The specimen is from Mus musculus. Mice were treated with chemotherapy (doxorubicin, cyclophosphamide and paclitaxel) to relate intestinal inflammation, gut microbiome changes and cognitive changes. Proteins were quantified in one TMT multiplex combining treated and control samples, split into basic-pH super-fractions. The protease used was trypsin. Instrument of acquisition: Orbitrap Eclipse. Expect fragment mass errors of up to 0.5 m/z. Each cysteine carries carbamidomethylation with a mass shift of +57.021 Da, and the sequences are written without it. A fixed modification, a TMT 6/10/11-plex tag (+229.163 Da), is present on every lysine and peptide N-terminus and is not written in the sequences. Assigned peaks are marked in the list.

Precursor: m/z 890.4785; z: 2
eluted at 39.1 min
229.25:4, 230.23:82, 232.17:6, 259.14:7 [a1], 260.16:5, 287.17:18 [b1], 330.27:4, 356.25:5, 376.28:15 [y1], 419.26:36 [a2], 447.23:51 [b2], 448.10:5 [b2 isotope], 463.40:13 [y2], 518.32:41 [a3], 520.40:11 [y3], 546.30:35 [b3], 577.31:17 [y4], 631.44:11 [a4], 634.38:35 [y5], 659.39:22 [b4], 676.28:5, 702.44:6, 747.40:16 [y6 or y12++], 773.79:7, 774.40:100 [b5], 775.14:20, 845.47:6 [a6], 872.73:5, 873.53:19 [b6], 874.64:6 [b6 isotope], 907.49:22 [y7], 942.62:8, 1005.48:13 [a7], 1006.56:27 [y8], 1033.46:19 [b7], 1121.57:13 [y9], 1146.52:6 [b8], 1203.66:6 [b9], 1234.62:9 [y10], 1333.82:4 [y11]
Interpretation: GCVLDVCLGGGSK (near certain)
Modified residues: only the fixed ones
Chemical formula: C69[13C]8H132N18[15N]2O23S2
Bond coverage: 12 of 12
Protein match: Mucin-2 (Fcgbp, E9Q9C6)
Residues: 1484-1496
Neutral mass: 1778.942 Da